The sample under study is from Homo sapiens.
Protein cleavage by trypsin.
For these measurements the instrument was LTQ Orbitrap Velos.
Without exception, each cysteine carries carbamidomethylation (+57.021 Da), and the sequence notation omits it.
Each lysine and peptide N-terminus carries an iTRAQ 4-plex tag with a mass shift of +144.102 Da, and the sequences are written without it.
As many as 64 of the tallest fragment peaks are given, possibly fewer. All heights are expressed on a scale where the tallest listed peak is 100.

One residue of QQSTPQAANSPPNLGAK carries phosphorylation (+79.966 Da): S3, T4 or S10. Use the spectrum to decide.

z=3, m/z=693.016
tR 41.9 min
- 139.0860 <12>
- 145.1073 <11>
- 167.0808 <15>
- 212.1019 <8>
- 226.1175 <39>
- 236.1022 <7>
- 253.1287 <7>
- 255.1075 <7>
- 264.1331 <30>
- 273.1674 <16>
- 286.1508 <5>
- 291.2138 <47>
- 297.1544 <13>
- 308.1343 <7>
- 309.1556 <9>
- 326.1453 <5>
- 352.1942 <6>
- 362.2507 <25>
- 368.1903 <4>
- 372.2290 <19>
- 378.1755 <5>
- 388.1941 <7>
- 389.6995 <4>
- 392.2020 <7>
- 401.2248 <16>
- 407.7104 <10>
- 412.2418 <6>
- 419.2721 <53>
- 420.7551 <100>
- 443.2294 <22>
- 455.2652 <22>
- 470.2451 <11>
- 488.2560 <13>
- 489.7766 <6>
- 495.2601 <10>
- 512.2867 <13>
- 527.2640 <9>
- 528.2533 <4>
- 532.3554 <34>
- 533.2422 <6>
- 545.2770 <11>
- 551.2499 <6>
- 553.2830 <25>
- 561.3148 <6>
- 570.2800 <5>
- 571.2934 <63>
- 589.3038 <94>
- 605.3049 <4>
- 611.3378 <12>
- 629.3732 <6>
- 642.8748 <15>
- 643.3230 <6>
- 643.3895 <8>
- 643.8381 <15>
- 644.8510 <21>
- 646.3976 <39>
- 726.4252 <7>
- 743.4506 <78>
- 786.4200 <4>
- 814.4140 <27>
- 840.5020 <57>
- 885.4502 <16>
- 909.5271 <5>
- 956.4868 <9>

The modification sits at S10, so the peptide is QQSTPQAANS(+79.97)PPNLGAK. With the modification on S10 there is a fit to b4 at 589.3038, b6 at 814.4140 and b7 at 885.4502; with it on T4 there is not. Modification at S10 explains b4 at 589.3038, b6 at 814.4140 and b7 at 885.4502; modification at S3 does not.

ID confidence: 0.99
Marked peaks: cleaved tag (145.1073), int. PN (212.1019), int. PQ (226.1175), b1 (273.1674), y1 (291.2138), int. PQA (297.1544), int. PPN (309.1556), y2 (362.2507), int. PQAA (368.1903), y6++ (372.2290), b2 (401.2248), y7-NH3++ (412.2418), y3 (419.2721), y7++ (420.7551), y8-H3PO4++ (455.2652), b3-H2O (470.2451), b3 (488.2560), y9-H3PO4++ (512.2867), y4 (532.3554), b4-H2O (571.2934), b4 (589.3038), y5-NH3 (629.3732), y5 (646.3976), y6-NH3 (726.4252), y6 (743.4506), a6 (786.4200), b6 (814.4140), y7 (840.5020), b7 (885.4502), y8-H3PO4 (909.5271), b8 (956.4868)